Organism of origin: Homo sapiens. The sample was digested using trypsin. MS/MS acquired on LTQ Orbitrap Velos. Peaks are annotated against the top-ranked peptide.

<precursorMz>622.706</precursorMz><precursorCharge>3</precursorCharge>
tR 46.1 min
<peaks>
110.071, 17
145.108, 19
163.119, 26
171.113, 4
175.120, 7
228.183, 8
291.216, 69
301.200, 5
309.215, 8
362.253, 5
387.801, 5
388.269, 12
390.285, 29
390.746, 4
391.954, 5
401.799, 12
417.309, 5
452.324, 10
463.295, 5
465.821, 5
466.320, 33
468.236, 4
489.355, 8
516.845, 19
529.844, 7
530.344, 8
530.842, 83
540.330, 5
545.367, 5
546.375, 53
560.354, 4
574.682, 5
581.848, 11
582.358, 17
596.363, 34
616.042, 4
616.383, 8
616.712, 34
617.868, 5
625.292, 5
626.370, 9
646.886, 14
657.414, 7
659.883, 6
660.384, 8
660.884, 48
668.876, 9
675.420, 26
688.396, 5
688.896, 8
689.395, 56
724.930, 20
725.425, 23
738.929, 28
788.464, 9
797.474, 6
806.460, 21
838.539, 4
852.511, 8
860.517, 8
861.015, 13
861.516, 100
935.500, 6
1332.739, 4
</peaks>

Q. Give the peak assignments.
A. b5^2+ 530.842 | y1 291.216 | b8^2+ 689.395 | y4 546.375 | b7^2+ 660.884 | precursor-H2O^3+ 616.712 | b6^2+ 596.363 | b4^2+ 466.320 | y2 390.285 | b9^2+ 738.929 | y5 675.420 | y6 806.460 | cleaved tag 145.108 | b3^2+ 401.799 | b10^2+ 788.464 | y9^2+ 668.876 | y3 489.355 | y5-H2O 657.414 | y7 935.500 | b1 417.309

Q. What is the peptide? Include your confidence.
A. [+144.1021]-K[+144.1021]LK[+144.1021]EEMEGVVK[+144.1021], probable, 90%

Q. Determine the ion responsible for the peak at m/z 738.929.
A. The signal at m/z 738.929 corresponds to b9^2+, namely the first 9 residues (KLKEEMEGV), charge 2+.

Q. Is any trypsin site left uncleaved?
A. Yes, 2: after K1 and K3.